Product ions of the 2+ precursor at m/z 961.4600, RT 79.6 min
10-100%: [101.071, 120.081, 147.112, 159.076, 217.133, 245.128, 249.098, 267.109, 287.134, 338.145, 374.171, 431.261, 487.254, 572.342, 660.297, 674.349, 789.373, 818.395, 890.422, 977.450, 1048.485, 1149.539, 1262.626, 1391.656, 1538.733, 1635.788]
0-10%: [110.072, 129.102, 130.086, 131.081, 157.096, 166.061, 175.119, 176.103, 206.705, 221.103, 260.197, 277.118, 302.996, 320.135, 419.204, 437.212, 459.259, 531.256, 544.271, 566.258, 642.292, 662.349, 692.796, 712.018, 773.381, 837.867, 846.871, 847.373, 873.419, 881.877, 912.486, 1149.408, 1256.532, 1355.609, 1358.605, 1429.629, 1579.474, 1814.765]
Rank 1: SAQPFEITASTN[Deamidated]NEGNLK
Posterior probability: 98%
PTMs: deamidation on N12; Precursor error: -0.5 ppm; Matched intensity: 76%; Bond coverage: 14 of 17; Residues whose order the peaks leave open: S1-A2, N13-E14, G15-N16
Fragment matches: imm Q (101.071); imm F (120.081); y1-H2O (129.102); y1-NH3 (130.086); a2 (131.081); y1 (147.112); b2 (159.076); int PF-CO (217.133); int PF (245.128); y2 (260.197); int FE (277.118); b3 (287.134); int PFE (374.171); y4 (431.261); int PFEI (487.254); b5 (531.256); b6-H2O (642.292); b6 (660.297); y6 (674.349); b7 (773.381); y7 (789.373); y15(2+) (818.395); y16-H2O(2+) (873.419); y8 (890.422); y9 (977.450); y10 (1048.485); y11 (1149.539); y12 (1262.626); y13 (1391.656); y14 (1538.733); y15 (1635.788)

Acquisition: Sample from Homo sapiens. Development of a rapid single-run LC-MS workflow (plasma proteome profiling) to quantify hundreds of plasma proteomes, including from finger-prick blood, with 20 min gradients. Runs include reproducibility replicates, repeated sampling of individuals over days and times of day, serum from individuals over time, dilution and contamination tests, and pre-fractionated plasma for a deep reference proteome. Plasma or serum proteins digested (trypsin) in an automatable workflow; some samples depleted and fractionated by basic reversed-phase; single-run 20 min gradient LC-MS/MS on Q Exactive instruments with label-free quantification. Sample details: extract: depleted plasma, basic reversed-phase peptide fraction; fraction: 5. For these spectra the fragmentation method was HCD.